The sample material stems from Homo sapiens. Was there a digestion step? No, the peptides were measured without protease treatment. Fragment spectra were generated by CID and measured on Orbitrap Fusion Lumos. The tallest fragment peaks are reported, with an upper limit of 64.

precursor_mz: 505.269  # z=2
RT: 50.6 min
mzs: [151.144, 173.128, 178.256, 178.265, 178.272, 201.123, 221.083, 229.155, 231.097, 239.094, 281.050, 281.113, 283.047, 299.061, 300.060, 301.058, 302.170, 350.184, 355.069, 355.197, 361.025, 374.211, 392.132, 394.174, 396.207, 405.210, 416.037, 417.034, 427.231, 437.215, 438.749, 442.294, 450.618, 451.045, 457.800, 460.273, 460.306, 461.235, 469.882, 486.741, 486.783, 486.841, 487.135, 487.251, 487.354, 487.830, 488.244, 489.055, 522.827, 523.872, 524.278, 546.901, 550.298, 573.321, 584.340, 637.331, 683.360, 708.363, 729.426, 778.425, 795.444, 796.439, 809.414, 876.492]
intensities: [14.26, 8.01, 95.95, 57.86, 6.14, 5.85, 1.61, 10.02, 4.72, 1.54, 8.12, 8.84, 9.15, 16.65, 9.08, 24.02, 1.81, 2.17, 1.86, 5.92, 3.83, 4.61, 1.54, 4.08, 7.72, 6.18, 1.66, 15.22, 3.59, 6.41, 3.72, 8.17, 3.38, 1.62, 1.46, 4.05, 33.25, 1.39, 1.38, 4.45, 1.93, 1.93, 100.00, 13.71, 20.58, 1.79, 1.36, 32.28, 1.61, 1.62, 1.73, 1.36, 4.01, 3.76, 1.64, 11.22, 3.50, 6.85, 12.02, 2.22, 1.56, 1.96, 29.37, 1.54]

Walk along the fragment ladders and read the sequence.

Charge 2+ and m/z 505.269 put the neutral mass of the precursor at 1008.523 Da.

We read the y series from the C-terminus, starting from water plus a proton (19.018):
y2 281.113: +262.095 = possibly D + F, or M + M
y3 437.215: +156.102 = R
y4 550.298: +113.083 = L/I
y5 637.331: +87.033 = S
y6 708.363: +71.032 = A
y7 809.414: +101.051 = T
End of the y ladder to MH+: 200.12 = possibly L/I + S, or T + V

Take a proton (1.007) as the start and read the b series from the N-terminus:
b2 201.123: +200.116 = possibly L/I + S, or T + V
b3 302.170: +101.047 = T
b? 573.321: +271.151 = residues not identified by this step
b? 729.426: +156.105 = R
b? 876.492: +147.066 = F
Difference between MH+ less water and the last b ion: 115.03 = D

That gives [200.116]TASLRFD; these steps do not settle the rest. L stands for leucine or isoleucine, which have the same mass.

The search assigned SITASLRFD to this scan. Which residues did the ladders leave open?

200.116 Da is SI, whose residues add up to 200.116.
Total: 1008.524 Da calculated, 1008.523 Da from the precursor.

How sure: 99%
Peak labels:
| m/z | ion |
|---|---|
| 173.128 | a2 |
| 201.123 | b2 |
| 281.113 | y2 |
| 302.170 | b3 |
| 355.197 | b4-H2O |
| 396.207 | y7-H2O 2+ |
| 405.210 | y7 2+ |
| 437.215 | y3 |
| 438.749 | b8 2+ |
| 550.298 | y4 |
| 573.321 | b6 |
| 637.331 | y5 |
| 708.363 | y6 |
| 729.426 | b7 |
| 809.414 | y7 |
| 876.492 | b8 |